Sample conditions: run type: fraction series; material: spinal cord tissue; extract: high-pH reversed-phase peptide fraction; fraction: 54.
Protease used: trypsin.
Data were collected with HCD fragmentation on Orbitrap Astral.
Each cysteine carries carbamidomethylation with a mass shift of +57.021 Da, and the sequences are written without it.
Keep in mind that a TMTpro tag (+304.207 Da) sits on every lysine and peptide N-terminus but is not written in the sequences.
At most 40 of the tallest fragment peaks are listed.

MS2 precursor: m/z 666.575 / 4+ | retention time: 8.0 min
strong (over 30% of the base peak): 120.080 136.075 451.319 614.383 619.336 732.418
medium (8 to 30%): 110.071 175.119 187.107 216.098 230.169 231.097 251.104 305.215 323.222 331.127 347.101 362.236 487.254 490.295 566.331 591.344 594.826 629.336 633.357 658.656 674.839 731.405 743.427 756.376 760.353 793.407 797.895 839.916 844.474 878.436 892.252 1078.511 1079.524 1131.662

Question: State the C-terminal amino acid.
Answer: K, lysine.

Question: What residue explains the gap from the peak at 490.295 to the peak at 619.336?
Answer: The interval measures 129.041 and matches glutamate (E), residue mass 129.043.

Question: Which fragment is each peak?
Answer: 451.32: y1 +K | 614.38: y2 +Y | 743.43: y3 +E | 844.47: y4 +T | 362.24: b1 +G | 490.30: b2 +Q | 619.34: b3 +E | 732.42: b4 +L | 1078.51: b7 +CAD | 591.34: a3 | 216.10: int NT | 231.10: int TE | 251.10: int YS | 331.13: int SEN | 347.10: int CAD | 120.08: F immonium | 136.08: Y immonium | 305.22: whole tag

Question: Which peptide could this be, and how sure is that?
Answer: GQELCADYSENTFTEYK - secure, 99%

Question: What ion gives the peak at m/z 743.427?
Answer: For m/z 743.427, the assignment is y3: the last 3 residues (EYK), charge 1+.

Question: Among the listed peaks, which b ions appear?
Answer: b1, b2, b3, b4 and b7.

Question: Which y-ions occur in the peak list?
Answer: y1, y2, y3 and y4.